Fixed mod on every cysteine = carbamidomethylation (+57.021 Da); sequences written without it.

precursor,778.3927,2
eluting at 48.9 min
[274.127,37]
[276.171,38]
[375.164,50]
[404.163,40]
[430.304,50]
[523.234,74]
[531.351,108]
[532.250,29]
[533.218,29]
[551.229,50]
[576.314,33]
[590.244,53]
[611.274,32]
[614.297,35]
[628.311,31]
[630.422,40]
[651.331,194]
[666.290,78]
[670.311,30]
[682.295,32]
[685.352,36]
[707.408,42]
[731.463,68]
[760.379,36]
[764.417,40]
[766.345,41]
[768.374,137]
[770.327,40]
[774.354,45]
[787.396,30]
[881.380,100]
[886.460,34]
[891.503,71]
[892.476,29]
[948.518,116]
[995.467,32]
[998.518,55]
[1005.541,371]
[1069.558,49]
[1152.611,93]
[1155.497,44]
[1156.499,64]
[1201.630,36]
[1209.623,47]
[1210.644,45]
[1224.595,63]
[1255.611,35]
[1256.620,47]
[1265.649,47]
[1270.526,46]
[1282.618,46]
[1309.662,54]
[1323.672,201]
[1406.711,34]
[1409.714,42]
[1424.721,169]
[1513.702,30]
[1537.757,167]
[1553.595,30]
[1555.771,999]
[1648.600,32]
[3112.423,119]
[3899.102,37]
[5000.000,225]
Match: MTGGGFGGCTVTLVAK
Certainty: high
Could also be: none found
PTMs: only the fixed ones; Elemental formula: C66H110N18O21S2; Error: +11.2 ppm; Share of listed intensity explained: 50%; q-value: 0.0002; Neutral mass: 1554.771 Da
Ions assigned:
[274.127,37] "unknown"
[276.171,38] "unknown"
[375.164,50] "unknown"
[404.163,40] "b5"
[430.304,50] "y4"
[523.234,74] "a6"
[531.351,108] "y5"
[532.250,29] "unknown"
[533.218,29] "b6-H2O"
[551.229,50] "b6"
[576.314,33] "unknown"
[590.244,53] "b7-H2O"
[611.274,32] "unknown"
[614.297,35] "unknown"
[628.311,31] "unknown"
[630.422,40] "y6"
[651.331,194] "unknown"
[666.290,78] "unknown"
[670.311,30] "unknown"
[682.295,32] "unknown"
[685.352,36] "unknown"
[707.408,42] "unknown"
[731.463,68] "y7"
[760.379,36] "unknown"
[764.417,40] "unknown"
[766.345,41] "unknown"
[768.374,137] "unknown"
[770.327,40] "unknown"
[774.354,45] "unknown"
[787.396,30] "unknown"
[881.380,100] "unknown"
[886.460,34] "unknown"
[891.503,71] "y8"
[892.476,29] "unknown"
[948.518,116] "y9"
[995.467,32] "unknown"
[998.518,55] "unknown"
[1005.541,371] "y10"
[1069.558,49] "unknown"
[1152.611,93] "y11"
[1155.497,44] "unknown"
[1156.499,64] "unknown"
[1201.630,36] "unknown"
[1209.623,47] "y12"
[1210.644,45] "unknown"
[1224.595,63] "unknown"
[1255.611,35] "unknown"
[1256.620,47] "unknown"
[1265.649,47] "unknown"
[1270.526,46] "unknown"
[1282.618,46] "unknown"
[1309.662,54] "unknown"
[1323.672,201] "y14"
[1406.711,34] "y15-H2O"
[1409.714,42] "unknown"
[1424.721,169] "y15"
[1513.702,30] "unknown"
[1537.757,167] "unknown"
[1553.595,30] "unknown"
[1555.771,999] "parent"
[1648.600,32] "unknown"
[3112.423,119] "unknown"
[3899.102,37] "unknown"
[5000.000,225] "unknown"

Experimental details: organism=Adineta vaga. Bdelloid rotifer Adineta vaga was exposed to X-ray radiation and its soluble proteome was compared with non-irradiated animals at several times after irradiation. The aim was to find proteins induced by ionizing radiation, such as a horizontally acquired DNA ligase. Soluble protein extraction by Dounce lysis, dialysis, FASP tryptic digestion, nanoUHPLC (C18 25 cm) on timsTOF Pro (Bruker) nanoLC-MS/MS. The sample: material: whole animal soluble protein extract. For digestion, trypsin was used. The data come from timsTOF Pro.